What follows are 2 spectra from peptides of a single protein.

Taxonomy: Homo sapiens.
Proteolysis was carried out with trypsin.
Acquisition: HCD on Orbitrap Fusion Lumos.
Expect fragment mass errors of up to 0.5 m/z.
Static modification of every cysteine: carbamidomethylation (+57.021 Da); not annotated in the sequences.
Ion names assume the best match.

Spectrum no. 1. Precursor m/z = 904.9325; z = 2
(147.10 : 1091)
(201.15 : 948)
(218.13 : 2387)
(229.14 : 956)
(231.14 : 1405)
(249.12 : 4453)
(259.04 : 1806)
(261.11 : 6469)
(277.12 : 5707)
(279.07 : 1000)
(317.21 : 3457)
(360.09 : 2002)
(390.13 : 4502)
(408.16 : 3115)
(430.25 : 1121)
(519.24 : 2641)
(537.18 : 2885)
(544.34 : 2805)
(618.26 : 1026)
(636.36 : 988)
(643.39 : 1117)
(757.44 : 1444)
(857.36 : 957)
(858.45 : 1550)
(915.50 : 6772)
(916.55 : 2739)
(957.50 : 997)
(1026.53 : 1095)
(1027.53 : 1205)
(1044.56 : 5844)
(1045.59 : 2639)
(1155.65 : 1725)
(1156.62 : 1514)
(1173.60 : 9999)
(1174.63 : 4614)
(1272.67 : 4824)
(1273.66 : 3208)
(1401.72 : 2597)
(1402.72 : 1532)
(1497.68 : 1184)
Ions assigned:
1173.60,y11
915.50,y9
1044.56,y10
277.12,b2
1272.67,y12
1174.63,y11 isotope
390.13,b3-H2O
249.12,a2
317.21,y3
1273.66,y12 isotope
408.16,b3
537.18,b4
544.34,y5
916.55,y9 isotope
519.24,b4-H2O
1045.59,y10 isotope
1401.72,y13
218.13,y2
259.04,b2-H2O
1155.65,y11-H2O
858.45,y8
1402.72,y13 isotope
757.44,y7
1027.53,y10-NH3
430.25,y4
643.39,y6
1026.53,y10-H2O
147.10,y1
618.26,b5-H2O
636.36,b5
201.15,y2-NH3
Putative IDs: {"EFMEVEEGTNVNIVAK": "90%"}

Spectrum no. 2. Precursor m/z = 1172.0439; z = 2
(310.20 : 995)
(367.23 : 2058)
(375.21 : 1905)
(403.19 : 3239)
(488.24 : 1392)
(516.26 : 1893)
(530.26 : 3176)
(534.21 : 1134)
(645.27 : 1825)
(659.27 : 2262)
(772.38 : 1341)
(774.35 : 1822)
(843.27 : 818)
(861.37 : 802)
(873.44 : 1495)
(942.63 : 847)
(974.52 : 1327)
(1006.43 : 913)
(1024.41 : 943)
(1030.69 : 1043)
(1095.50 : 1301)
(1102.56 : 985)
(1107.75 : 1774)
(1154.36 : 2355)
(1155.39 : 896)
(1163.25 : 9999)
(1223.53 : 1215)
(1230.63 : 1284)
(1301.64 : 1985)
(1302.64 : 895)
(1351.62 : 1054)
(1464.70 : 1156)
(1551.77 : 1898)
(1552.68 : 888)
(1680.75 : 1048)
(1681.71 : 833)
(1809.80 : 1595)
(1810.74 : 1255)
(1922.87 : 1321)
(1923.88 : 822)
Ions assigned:
1163.25,precursor-H2O^2
403.19,b4-H2O
530.26,y4
659.27,y5
367.23,y3
1301.64,y11
1551.77,y13
516.26,b5-H2O
645.27,b6-H2O
774.35,b7-H2O
1107.75,y19^2
1809.80,y15
873.44,y7
772.38,y6
974.52,y8
1922.87,y16
1095.50,b10-H2O
1230.63,y10
1810.74,y15 isotope
1223.53,b11-H2O
1464.70,y12
534.21,b5
1351.62,b12-H2O
1680.75,y14
1030.69,y17^2
310.20,y2
1102.56,y9
1024.41,b9-H2O
1302.64,y11 isotope
1552.68,y13 isotope
1681.71,y14 isotope
1923.88,y16 isotope
861.37,b8-H2O
Putative IDs: {"EPGHLEESYAQQTTLEYGYK": "99%"}

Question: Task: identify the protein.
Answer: Titin (TTN, Q8WZ42).